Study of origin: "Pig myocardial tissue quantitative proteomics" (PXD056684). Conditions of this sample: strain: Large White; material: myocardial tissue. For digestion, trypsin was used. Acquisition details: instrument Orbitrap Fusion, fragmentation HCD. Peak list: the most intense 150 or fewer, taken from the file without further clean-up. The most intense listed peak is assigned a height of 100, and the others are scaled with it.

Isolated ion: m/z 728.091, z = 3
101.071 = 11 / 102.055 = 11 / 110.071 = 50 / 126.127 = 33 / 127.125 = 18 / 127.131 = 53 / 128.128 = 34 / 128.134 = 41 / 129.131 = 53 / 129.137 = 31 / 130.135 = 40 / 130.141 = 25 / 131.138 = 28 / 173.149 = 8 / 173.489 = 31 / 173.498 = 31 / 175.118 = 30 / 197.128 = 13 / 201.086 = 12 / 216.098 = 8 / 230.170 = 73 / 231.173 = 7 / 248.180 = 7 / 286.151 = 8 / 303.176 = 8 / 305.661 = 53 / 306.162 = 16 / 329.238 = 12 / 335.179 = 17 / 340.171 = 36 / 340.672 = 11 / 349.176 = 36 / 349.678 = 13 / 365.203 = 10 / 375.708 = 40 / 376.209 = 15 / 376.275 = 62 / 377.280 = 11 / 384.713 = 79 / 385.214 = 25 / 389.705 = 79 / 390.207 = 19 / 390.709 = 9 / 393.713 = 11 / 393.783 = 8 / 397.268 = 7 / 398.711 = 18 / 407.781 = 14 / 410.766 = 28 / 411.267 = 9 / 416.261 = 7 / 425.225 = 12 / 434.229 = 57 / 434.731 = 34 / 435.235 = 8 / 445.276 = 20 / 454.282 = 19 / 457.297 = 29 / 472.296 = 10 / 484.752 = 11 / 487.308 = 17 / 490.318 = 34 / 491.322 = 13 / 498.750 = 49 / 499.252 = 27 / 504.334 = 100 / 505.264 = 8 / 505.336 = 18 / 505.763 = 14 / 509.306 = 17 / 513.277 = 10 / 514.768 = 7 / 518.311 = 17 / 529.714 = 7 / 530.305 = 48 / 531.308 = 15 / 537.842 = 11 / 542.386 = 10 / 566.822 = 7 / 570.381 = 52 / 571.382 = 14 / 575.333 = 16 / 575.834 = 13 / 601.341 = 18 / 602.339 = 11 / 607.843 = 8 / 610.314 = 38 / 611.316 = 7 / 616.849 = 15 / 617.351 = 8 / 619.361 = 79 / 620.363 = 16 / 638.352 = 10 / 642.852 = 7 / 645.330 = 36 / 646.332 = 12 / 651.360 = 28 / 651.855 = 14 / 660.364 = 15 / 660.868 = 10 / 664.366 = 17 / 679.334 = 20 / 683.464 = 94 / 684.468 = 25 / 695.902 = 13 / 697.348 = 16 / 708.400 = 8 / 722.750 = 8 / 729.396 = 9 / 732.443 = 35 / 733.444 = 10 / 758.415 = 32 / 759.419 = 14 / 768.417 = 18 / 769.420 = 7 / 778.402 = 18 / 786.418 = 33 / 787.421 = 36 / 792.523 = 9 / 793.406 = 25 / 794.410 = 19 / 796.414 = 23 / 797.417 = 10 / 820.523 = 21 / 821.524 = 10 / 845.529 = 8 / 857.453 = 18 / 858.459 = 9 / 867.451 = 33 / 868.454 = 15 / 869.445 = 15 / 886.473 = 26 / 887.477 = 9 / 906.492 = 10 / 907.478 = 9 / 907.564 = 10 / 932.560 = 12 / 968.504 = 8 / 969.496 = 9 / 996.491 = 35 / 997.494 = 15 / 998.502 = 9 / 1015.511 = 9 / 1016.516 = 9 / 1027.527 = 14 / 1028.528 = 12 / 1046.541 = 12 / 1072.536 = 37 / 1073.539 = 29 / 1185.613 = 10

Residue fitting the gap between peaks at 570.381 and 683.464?
Difference 113.083, in line with leucine or isoleucine (L/I) (residue mass 113.084).

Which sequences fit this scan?
#1 [TMT6plex]-VQLLHSQNTSLIN[Deamidated]QK[TMT6plex], probability 0.99

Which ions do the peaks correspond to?
y1 at 376.28; y2 at 504.33; y3 at 619.36; y4 at 732.44; y5 at 845.53; y6 at 932.56; y9++ at 638.35; b1 at 329.24; b2 at 457.30; b3 at 570.38; b4 at 683.46; b5 at 820.52; b5++ at 410.77; b6++ at 454.28; b7++ at 518.31; b8++ at 575.33; y2-NH3 at 487.31; b6-H2O++ at 445.28; b7-H2O++ at 509.31; b8-NH3++ at 566.82; b9-H2O++ at 616.85; b10-H2O++ at 660.36; a3 at 542.39; a5 at 792.52; imm(Q) at 101.07; imm(H) at 110.07; cleaved tag at 230.17; tag reporter at 126.13; tag reporter at 127.13; tag reporter at 127.13; tag reporter at 128.13; tag reporter at 128.13; tag reporter at 129.13; tag reporter at 129.14; tag reporter at 130.14; tag reporter at 130.14; tag reporter at 131.14; cleaved tag isotope at 231.17; y1 isotope at 377.28; b5++ isotope at 411.27; y2 isotope at 505.34; b3 isotope at 571.38; b8++ isotope at 575.83; b9-H2O++ isotope at 617.35; y3 isotope at 620.36; b10-H2O++ isotope at 660.87; b4 isotope at 684.47; y4 isotope at 733.44; b5 isotope at 821.52

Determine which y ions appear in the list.
y1, y2, y3, y4, y5, y6 and y9.

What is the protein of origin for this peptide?
Myosin-7 (MYH7, P79293), residues 1713 to 1727 (shared; other genes: 14).

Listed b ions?
b1, b2, b3, b4, b5, b6, b7 and b8.